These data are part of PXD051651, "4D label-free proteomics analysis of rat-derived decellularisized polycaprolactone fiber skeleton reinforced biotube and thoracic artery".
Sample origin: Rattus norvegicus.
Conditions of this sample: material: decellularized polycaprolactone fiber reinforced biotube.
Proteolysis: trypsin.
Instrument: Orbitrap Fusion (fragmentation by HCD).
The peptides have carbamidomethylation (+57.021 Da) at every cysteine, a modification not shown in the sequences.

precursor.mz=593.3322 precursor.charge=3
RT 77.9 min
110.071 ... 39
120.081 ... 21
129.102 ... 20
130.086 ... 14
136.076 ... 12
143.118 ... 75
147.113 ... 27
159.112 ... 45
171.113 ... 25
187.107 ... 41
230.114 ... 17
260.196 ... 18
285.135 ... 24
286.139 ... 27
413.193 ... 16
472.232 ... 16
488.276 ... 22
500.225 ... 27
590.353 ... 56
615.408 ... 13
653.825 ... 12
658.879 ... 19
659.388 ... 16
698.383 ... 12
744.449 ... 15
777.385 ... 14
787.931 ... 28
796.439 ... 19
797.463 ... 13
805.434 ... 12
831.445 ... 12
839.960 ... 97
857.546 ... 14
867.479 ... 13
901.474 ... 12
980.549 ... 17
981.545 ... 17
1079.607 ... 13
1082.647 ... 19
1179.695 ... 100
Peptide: VSQFHPPQIEIELLK (confidence 0.99)
Molecular formula: C83H132N20O23
Precursor mass error: -1.5 ppm
Intensity explained: 65%
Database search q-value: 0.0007
From protein: Beta-2-microglobulin (B2m, P07151)
Protein's organism: Rattus norvegicus
Neutral mass: 1776.975 Da
Residues whose order the peaks leave open: Q3-F4, P7-I9, I11-L13
Fragment annotation: y10 1179.70, y14^2+ 839.96, y10^2+ 590.35, a2 159.11, b2 187.11, Imm-H 110.07, y13-17^2+ 787.93, int. SQFH 500.23, y1 147.11, int. FH 285.14, Imm-F 120.08, y1-18 129.10, y9 1082.65, y13^2+ 796.44, y11^2+ 658.88, y2 260.20, int. QFH 413.19, y6 744.45, y1-17 130.09, y5 615.41, y14-17^2+ 831.45